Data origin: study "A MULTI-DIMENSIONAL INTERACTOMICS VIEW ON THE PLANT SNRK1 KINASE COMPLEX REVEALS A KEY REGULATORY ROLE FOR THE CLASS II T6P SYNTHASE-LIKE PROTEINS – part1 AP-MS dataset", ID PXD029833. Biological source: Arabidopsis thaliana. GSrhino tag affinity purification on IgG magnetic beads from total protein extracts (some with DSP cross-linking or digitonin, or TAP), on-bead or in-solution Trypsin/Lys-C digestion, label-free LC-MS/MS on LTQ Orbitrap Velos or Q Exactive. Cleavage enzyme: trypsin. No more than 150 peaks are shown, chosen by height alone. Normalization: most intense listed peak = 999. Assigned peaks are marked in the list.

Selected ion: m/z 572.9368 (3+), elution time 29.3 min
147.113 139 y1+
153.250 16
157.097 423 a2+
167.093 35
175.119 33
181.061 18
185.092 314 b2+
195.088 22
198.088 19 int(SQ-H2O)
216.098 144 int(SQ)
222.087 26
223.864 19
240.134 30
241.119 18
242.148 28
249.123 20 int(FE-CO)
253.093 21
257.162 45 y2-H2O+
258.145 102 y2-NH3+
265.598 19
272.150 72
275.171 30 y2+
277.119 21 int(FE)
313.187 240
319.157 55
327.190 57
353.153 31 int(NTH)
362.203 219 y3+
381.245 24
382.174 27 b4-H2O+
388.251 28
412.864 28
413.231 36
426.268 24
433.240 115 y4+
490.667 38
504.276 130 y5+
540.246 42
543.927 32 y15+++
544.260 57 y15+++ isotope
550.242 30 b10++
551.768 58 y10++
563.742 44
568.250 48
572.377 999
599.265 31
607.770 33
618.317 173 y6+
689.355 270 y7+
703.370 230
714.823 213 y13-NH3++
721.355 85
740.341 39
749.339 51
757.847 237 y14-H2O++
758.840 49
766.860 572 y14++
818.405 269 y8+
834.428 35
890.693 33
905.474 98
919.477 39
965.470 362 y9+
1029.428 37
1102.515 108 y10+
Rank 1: SPSQNTHFEANAASQK
Match probability: 99%
PTMs: none; Precursor mass error: +1.3 ppm; Intensity explained: 60%; Backbone bonds with an ion: 12 of 15; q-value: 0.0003; Neutral mass: 1715.789 Da